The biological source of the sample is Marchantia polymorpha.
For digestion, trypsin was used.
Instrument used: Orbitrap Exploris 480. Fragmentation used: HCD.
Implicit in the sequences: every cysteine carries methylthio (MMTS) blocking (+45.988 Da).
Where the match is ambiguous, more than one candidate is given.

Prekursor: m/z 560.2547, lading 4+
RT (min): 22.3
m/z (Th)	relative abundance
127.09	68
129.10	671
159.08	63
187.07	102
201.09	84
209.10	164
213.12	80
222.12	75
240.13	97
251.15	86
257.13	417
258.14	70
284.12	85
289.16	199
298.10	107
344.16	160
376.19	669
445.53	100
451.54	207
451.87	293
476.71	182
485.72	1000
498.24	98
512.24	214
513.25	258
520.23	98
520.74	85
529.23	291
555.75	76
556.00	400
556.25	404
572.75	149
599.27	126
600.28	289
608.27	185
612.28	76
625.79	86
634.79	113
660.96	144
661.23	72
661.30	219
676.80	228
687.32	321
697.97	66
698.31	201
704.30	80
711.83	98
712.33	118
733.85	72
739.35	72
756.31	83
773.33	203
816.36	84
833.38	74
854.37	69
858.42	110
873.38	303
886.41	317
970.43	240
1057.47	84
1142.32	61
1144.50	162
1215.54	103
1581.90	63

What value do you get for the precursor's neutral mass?
In daltons, 2236.990, from (m/z − 1.00728) × 4.

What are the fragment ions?
* 159.08 = int. AS
* 187.07 = int. EG
* 201.09 = int. EA
* 209.10 = int. HA
* 240.13 = b2-18
* 251.15 = int. LH
* 257.13 = y5^2
* 258.14 = b2
* 284.12 = int. PGE
* 289.16 = y3
* 344.16 = y7^2
* 376.19 = y4
* 451.54 = y14^3
* 451.87 = y14^3 M+1
* 476.71 = y10-18^2
* 485.72 = y10^2
* 512.24 = b9^2
* 513.25 = y5
* 520.23 = y11-18^2
* 529.23 = y11^2
* 555.75 = p-18^4
* 556.00 = p-17^4
* 556.25 = p-17^4 M+1
* 572.75 = y12^2
* 599.27 = y13-18^2
* 600.28 = y6
* 608.27 = y13^2
* 625.79 = b12-18^2
* 634.79 = b12^2
* 660.96 = y20^3
* 661.30 = y20^3 M+1
* 676.80 = y14^2
* 687.32 = y7
* 711.83 = b14^2
* 712.33 = b14^2 M+1
* 756.31 = b7-17
* 773.33 = b7
* 816.36 = y8
* 833.38 = y17^2
* 854.37 = b17-18^2
* 858.42 = a8
* 873.38 = y9
* 886.41 = b8
* 970.43 = y10
* 1057.47 = y11
* 1144.50 = y12
* 1215.54 = y13

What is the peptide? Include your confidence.
KEGEEAELHASSPGESSHSGGR
Conf.: 99%
Lower-ranked matches: nothing close